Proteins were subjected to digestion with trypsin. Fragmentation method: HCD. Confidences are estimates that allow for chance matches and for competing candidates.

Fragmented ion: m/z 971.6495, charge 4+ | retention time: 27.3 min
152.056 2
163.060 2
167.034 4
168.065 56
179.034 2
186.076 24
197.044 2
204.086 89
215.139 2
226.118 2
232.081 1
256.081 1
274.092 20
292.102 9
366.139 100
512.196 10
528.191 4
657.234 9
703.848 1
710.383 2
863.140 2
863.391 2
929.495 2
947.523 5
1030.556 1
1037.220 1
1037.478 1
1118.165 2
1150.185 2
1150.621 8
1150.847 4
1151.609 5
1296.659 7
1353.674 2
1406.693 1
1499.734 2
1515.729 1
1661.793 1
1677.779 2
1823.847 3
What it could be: no peptide assigned